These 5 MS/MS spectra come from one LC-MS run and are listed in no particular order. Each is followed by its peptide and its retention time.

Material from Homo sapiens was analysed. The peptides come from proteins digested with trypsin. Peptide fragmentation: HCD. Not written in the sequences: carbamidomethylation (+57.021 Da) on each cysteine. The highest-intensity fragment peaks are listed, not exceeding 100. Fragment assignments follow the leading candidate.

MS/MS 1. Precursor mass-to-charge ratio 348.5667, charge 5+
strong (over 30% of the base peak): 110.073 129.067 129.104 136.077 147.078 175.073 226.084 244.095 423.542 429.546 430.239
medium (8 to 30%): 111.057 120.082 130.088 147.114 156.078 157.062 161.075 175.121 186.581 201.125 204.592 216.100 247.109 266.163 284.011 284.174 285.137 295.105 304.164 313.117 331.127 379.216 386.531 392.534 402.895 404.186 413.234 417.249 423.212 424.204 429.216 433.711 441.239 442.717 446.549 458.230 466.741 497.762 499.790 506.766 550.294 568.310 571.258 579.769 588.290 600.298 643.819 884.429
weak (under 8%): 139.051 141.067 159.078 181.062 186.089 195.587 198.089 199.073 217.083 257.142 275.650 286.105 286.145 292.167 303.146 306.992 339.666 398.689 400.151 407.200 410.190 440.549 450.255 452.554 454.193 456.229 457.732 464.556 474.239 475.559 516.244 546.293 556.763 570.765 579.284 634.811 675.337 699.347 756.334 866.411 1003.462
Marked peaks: 110.07 [immonium H], 120.08 [immonium F], 129.10 [y1-18], 130.09 [y1-17], 136.08 [immonium Y], 147.08 [a2], 147.11 [y1], 157.06 [b2-18], 175.07 [b2], 244.10 [b3-18], 266.16 [y2-18], 284.17 [y2], 331.13 [b4-18], 392.53 [y9^3], 398.69 [y6-17^2], 407.20 [y6^2], 413.23 [y3-18], 442.72 [y7^2], 454.19 [internal ANMH], 506.77 [y8^2], 550.29 [y4-18], 568.31 [y4], 643.82 [y10-17^2], 699.35 [y5], 884.43 [y7]
Matches: {"SSSSSQYKANMHFHK": "99%"}
Elution time: 28.6 minutes

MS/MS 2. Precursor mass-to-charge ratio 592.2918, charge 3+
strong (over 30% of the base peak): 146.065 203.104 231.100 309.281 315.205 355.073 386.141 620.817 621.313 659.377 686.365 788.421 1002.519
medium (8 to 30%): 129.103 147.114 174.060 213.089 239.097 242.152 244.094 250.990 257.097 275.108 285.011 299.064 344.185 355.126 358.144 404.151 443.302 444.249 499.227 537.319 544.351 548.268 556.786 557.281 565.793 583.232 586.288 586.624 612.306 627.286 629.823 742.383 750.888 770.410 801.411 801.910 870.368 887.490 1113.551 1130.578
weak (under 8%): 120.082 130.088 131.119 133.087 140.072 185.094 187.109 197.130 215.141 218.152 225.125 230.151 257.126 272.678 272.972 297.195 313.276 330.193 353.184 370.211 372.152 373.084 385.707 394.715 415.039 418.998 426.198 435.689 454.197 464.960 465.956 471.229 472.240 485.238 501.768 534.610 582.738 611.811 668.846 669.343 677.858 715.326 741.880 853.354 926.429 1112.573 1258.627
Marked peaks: 129.10 [y1-18], 130.09 [y1-17], 146.07 [a1], 147.11 [y1], 174.06 [b1], 203.10 [internal TE-28], 213.09 [internal TE-18], 218.15 [y2], 230.15 [internal TK], 231.10 [internal TE], 242.15 [internal LQ], 244.09 [internal QD], 257.10 [b2-18], 257.13 [internal QQ], 272.68 [y5^2], 275.11 [b2], 297.20 [y3-18], 315.21 [y3], 330.19 [y6^2], 344.19 [internal TEL], 370.21 [internal LQQ], 372.15 [internal QQD], 385.71 [y7-18^2], 386.14 [b3-18], 394.72 [y7^2], 404.15 [b3], 443.30 [y4], 444.25 [y8^2], 472.24 [internal TELQ], 485.24 [internal LQQD], 499.23 [b4-18], 501.77 [y9^2], 534.61 [y14^3], 544.35 [y5], 556.79 [y10-18^2], 557.28 [y10-17^2], 565.79 [y10^2], 586.29 [prec-18^3], 586.62 [prec-17^3], 620.82 [y11-18^2], 621.31 [y11-17^2], 627.29 [b5-18], 629.82 [y11^2], 659.38 [y6], 677.86 [y12-17^2], 686.37 [y12^2], 741.88 [y13-18^2], 742.38 [y13-18^2 isotope], 750.89 [y13^2], 770.41 [y7-18], 788.42 [y7], 801.41 [y14^2], 801.91 [y14^2 isotope], 870.37 [b7-18], 887.49 [y8], 1002.52 [y9], 1112.57 [y10-18], 1113.55 [y10-17], 1130.58 [y10], 1258.63 [y11]
Matches: {"[+42.0106]-MTELQQDVEDTKPAK": "99%"}
Elution time: 63.8 minutes

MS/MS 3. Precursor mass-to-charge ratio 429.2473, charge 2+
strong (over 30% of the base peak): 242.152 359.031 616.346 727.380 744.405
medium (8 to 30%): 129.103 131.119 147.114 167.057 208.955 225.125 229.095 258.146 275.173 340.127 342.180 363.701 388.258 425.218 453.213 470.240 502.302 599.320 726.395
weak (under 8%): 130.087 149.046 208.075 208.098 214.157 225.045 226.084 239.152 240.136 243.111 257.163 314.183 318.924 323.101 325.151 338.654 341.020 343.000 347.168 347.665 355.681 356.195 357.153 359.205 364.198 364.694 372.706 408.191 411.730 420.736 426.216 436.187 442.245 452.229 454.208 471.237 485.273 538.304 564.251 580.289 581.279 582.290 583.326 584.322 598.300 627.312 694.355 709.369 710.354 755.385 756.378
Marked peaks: 129.10 [y1-18], 130.09 [y1-17], 147.11 [y1], 214.16 [a2], 225.13 [b2-17], 229.10 [internal NN], 242.15 [b2], 243.11 [internal QN], 257.16 [y2-18], 258.15 [y2-17], 275.17 [y2], 342.18 [internal NNL], 356.20 [b3], 357.15 [internal QNN], 372.71 [y6^2], 388.26 [y3], 420.74 [prec-17^2], 442.25 [a4], 452.23 [b4-18], 453.21 [b4-17], 470.24 [b4], 485.27 [y4-17], 502.30 [y4], 583.33 [b5], 599.32 [y5-17], 616.35 [y5], 694.36 [b6-17], 727.38 [y6-17], 744.41 [y6]
Matches: {"IQNNLQK": "99%"}
Elution time: 25.4 minutes

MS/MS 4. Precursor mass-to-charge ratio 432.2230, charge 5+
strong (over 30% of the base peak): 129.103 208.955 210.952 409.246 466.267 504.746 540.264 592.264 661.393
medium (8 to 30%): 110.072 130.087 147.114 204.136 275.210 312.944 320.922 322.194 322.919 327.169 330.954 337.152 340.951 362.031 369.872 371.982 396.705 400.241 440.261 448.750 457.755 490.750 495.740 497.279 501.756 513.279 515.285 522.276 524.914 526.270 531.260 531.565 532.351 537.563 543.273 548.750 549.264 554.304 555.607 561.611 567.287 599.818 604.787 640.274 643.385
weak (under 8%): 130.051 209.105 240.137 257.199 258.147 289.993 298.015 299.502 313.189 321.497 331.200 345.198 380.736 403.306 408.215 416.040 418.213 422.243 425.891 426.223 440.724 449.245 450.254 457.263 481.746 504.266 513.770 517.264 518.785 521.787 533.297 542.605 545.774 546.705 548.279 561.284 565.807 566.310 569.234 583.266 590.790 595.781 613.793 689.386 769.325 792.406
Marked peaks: 110.07 [immonium H], 129.10 [y1-18], 130.09 [y1-17], 147.11 [y1], 257.20 [y2-18], 258.15 [b5^2], 275.21 [y2], 322.19 [y5-18^2], 327.17 [b3-18], 331.20 [y5^2], 380.74 [y6^2], 396.71 [b8-18^2], 400.24 [y7-18^2], 403.31 [y3], 409.25 [y7^2], 457.26 [y8-18^2], 457.76 [y8-17^2], 466.27 [y8^2], 497.28 [b5-18], 504.75 [b10-18^2], 515.29 [b5], 521.79 [y9-18^2], 522.28 [y9-17^2], 532.35 [y4], 540.26 [b11-18^2], 548.28 [y15^3], 549.26 [b11^2], 566.31 [y10^2], 567.29 [y16^3], 604.79 [b12-18^2], 613.79 [b12^2], 643.39 [y5-18], 661.39 [y5], 792.41 [b8-18]
Matches: {"ESKLGSAHSEAENGVEEKKK": "99%"}
Elution time: 25.9 minutes

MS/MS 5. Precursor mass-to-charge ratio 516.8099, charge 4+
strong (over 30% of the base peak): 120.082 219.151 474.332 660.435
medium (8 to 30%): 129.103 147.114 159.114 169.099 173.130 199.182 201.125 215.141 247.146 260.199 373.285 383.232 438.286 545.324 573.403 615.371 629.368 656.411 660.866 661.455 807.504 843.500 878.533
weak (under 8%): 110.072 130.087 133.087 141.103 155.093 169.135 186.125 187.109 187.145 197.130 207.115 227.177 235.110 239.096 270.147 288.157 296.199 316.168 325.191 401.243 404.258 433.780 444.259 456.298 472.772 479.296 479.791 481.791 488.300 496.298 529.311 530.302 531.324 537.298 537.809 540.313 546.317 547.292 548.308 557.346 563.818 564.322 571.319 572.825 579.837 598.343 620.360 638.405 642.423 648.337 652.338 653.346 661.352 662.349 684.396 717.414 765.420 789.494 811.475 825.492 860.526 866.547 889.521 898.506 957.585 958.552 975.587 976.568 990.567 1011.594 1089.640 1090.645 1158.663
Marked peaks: 120.08 [immonium F], 129.10 [y1-18], 130.09 [y1-17], 141.10 [internal PA-28], 147.11 [y1], 159.11 [internal SV-28], 169.10 [internal PA], 173.13 [internal IS-28], 186.13 [internal GK], 187.11 [internal SV], 187.15 [y3^2], 197.13 [internal TL-18], 199.18 [internal LI-28], 201.13 [internal IS], 207.12 [internal FS-28], 215.14 [internal TL], 219.15 [a2], 227.18 [internal LI], 235.11 [internal FS], 247.15 [b2], 260.20 [y2], 270.15 [internal SVT-18], 288.16 [internal SVT], 316.17 [internal PAF], 373.29 [y3], 401.24 [internal SVTL], 404.26 [y7^2], 474.33 [y4], 479.30 [y9-18^2], 479.79 [y9-17^2], 488.30 [y9^2], 545.32 [b10^2], 547.29 [b5], 573.40 [y5], 620.36 [b12-18^2], 629.37 [b12^2], 642.42 [y6-18], 648.34 [b6], 660.44 [y6], 789.49 [y7-18], 807.50 [y7], 860.53 [y8-18], 878.53 [y8], 889.52 [b8], 957.59 [y9-18], 975.59 [y9], 1089.64 [b10], 1090.65 [b10 isotope]
Matches: {"VFGKDTKISIPAFSVTLIK": "99%"}
Elution time: 52.9 minutes